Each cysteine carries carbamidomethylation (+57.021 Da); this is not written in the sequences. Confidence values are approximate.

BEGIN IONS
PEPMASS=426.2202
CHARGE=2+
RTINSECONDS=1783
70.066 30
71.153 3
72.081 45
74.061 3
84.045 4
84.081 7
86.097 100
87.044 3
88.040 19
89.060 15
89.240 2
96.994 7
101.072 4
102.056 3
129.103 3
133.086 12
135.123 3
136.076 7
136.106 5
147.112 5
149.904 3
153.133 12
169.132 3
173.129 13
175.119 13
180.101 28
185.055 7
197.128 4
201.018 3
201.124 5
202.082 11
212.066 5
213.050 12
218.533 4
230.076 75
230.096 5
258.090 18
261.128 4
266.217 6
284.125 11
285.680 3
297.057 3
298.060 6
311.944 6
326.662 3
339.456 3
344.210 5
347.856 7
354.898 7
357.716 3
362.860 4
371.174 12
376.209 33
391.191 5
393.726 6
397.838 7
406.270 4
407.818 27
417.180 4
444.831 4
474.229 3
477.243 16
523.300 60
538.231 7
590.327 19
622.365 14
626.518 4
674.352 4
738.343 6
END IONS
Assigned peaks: y(1) +K[Label:13C(6)] at 153.133; y(2) +L at 266.217; y(4) +PC at 523.300; y(5) +V at 622.365; b(2) +DN at 230.076; y(1)-H2O at 135.123; y(1)-NH3 at 136.106; b(2)-H2O at 212.066; b(2)-NH3 at 213.050; a(1) at 88.040; a(2) at 202.082; internal VP-CO at 169.132; internal VP at 197.128; internal PC-CO at 230.096; internal PC at 258.090; internal PCL at 371.174; P immonium at 70.066; V immonium at 72.081; L/I immonium at 86.097
Candidate: DNVPCLK[Label:13C(6)], probability 95%
Modified residues: a heavy SILAC label on K7 | Formula: C29[13C]6H60N10O12S | Precursor mass error: -6.5 ppm | Cleavages seen: 4 of 6 | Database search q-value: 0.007 | Source protein: Syntaxin-binding protein 5 (Stxbp5, Q8K400) | Location: 596-602 | Observed mass: 850.426 Da | Residues whose order the peaks leave open: D1-N2, P4-C5

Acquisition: Organism: Mus musculus. Sample conditions: medium: heavy lysine (13C6-lysine) diet. The protein sample was treated with trypsin for digestion. Measured on Q Exactive (HCD).